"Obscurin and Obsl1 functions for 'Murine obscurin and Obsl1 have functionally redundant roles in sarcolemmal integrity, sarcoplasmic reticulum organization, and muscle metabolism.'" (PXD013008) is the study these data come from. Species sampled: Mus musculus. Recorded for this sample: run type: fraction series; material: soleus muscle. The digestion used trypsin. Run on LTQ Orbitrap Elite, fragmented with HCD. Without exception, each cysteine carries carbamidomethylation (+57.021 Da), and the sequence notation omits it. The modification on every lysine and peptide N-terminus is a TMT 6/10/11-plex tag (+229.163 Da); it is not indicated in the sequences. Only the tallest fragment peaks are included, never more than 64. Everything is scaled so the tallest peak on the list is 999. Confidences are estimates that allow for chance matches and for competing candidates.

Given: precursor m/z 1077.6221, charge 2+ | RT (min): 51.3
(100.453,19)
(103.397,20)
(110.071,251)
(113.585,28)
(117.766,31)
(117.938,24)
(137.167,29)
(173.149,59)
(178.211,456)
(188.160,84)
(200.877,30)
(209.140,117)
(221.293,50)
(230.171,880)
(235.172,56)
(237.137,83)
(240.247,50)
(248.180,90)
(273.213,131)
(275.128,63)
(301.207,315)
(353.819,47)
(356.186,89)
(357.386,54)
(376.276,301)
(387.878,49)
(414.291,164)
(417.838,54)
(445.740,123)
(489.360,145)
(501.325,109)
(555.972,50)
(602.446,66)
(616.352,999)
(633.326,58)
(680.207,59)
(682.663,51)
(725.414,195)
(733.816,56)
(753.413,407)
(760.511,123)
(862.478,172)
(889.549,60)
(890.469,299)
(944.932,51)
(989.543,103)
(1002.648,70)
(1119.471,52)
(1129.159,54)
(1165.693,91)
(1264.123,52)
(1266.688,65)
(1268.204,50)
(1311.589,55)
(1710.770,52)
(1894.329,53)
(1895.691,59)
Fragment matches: y(1) (376.276) | y(2) (489.360) | y(3) (602.446) | y(5) (760.511) | y(6) (889.549) | y(7) (1002.648) | y(8) (1165.693) | b(1) (301.207) | b(2) (414.291) | b(3) (501.325) | b(4) (616.352) | b(5) (753.413) | b(6) (890.469) | b(7) (989.543) | y(13)-NH3(2+) (862.478) | a(1) (273.213) | a(5) (725.414) | internal HV-CO (209.140) | internal HV (237.137) | imm(H) (110.071) | whole tag (230.171)
Shortlist:
#1 ALSDHHVYLEGTLLK	very strong, 99%
Modifications: only the fixed ones
Calculated monoisotopic mass: 2153.2250 Da
Precursor mass error: +2.1 ppm
Precursor neutral mass: 2153.230 Da
Residues the ladder does not order: G11-T12